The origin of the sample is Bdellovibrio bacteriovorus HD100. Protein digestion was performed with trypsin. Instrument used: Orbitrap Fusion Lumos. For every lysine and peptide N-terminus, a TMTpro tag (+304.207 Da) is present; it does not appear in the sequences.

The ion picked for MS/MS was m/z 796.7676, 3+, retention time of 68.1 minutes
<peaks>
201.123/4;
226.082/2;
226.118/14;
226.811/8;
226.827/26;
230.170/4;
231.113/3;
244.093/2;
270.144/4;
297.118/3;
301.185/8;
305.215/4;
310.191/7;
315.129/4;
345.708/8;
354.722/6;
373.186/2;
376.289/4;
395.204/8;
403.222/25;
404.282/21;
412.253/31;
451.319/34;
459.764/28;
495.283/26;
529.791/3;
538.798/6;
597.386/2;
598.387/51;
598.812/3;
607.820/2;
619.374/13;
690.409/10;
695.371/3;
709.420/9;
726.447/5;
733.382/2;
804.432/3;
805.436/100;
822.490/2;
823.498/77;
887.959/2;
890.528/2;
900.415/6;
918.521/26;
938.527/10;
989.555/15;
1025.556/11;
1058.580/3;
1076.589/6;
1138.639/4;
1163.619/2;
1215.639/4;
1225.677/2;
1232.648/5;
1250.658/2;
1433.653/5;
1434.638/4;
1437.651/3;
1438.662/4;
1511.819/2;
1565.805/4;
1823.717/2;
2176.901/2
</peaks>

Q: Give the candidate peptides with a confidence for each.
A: {"VSQADIASSSLSDPQFK": 0.99}

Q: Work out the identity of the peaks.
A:
ion	m/z
int. SL	201.123
int. PQ	226.118
tag ion	305.215
int. QAD	315.129
int. PQF	373.186
a1	376.289
b1	404.282
y4 2+	412.253
y1	451.319
y2	598.387
b3	619.374
b4	690.409
y3-NH3	709.420
y3	726.447
b5	805.436
y4	823.498
a6	890.528
b6	918.521
y5	938.527
b7	989.555
y6	1025.556
b8-H2O	1058.580
b8	1076.589
y7	1138.639
b9	1163.619
y8	1225.677
b10-H2O	1232.648
b10	1250.658
b13	1565.805

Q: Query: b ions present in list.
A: b1, b3, b4, b5, b6, b7, b8, b9, b10 and b13.